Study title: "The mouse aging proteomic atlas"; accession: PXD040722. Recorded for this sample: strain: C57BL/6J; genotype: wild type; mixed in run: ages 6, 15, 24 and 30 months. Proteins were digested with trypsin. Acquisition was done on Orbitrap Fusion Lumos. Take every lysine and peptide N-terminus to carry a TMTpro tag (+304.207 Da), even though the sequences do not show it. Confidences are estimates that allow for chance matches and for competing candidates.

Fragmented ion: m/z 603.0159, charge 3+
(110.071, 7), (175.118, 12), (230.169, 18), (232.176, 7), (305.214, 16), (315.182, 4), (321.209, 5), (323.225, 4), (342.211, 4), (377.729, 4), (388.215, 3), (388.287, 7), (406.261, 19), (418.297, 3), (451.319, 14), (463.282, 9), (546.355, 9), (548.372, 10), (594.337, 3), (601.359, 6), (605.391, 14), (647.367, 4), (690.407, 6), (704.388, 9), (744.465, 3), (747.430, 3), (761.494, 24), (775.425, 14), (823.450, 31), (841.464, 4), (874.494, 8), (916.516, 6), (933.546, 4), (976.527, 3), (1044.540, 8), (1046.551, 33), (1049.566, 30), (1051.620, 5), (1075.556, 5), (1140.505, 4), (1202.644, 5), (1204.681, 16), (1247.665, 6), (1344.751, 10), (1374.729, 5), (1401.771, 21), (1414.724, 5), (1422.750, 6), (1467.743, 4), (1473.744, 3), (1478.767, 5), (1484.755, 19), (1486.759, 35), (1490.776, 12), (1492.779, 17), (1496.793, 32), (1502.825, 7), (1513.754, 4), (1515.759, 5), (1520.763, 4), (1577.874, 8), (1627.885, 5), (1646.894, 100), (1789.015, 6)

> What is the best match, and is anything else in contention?
1) TGPSGAVGDRGPK: 99%

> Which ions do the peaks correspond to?
305.214 cleaved tag, 406.261 b1, 451.319 y1, 463.282 b2, 548.372 y2, 605.391 y3, 647.367 b4, 704.388 b5, 744.465 y4-NH3, 747.430 a6, 761.494 y4, 775.425 b6, 874.494 b7, 916.516 y6-NH3, 933.546 y6, 1202.644 b10, 1344.751 y11, 1401.771 y12

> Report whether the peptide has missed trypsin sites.
1 skipped, after R10.